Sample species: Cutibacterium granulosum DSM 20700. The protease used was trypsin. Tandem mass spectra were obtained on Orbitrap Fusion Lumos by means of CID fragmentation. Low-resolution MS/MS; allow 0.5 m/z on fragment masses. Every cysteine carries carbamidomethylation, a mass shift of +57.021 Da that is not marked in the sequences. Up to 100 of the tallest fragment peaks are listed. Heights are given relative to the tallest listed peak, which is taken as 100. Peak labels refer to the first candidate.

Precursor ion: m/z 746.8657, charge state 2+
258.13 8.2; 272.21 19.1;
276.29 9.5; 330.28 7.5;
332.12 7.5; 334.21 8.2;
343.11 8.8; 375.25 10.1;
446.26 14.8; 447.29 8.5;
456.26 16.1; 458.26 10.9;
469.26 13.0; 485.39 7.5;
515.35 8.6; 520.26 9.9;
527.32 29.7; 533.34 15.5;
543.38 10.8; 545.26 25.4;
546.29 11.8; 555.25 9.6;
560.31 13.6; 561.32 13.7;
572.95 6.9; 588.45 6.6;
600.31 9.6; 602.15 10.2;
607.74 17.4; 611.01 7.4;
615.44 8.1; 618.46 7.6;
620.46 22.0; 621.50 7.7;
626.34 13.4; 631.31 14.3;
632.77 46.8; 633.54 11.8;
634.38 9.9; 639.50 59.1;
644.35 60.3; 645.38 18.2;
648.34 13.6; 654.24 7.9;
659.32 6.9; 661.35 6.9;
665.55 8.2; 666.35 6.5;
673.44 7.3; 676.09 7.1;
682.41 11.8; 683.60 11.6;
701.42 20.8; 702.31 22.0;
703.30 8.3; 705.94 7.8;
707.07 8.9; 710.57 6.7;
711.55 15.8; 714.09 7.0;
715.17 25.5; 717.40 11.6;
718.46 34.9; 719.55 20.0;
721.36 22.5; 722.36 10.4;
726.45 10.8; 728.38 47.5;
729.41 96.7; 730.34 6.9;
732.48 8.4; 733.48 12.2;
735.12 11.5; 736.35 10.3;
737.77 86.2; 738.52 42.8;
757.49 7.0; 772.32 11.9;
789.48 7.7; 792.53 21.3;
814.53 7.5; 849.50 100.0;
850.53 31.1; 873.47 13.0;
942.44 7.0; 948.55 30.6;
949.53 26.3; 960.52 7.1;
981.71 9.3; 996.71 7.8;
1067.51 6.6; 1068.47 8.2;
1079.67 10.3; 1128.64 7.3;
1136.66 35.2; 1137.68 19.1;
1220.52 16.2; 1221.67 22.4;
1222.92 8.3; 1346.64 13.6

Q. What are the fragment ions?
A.
ion	m/z
y(2) +EK	276.29
y(3) +V	375.25
y(4) +A	446.26
y(5) +S	533.34
y(6) +S	620.46
y(7) +T	721.36
y(8) +A	792.53
y(9) +G	849.50
y(10) +V	948.55
y(11) +M	1079.67
y(12) +G	1136.66
y(13)^2 +V	618.46
y(15)^2 +DA	711.55
b(3) +ADA	258.13
b(6) +VGM	545.26
b(7) +V	644.35
b(8) +G	701.42
b(10) +AT	873.47
b(11) +S	960.52
b(15)	1346.64
y(5)-H2O	515.35
b(6)-H2O	527.32
b(7)-H2O	626.34
b(11)-H2O	942.44
a(8)	673.44
parent-H2O^2	737.77
b(6) iso1	546.29
y(6) iso1	621.50
b(7) iso1	645.38
y(7) iso1	722.36
y(9) iso1	850.53
y(12) iso1	1137.68

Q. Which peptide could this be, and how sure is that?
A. ADAVGMVGATSSAVEK (confidence 90%)

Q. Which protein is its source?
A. Uncharacterized protein (H641_08540, U1GAS3), residues 338 to 353.

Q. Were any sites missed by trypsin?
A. No, none.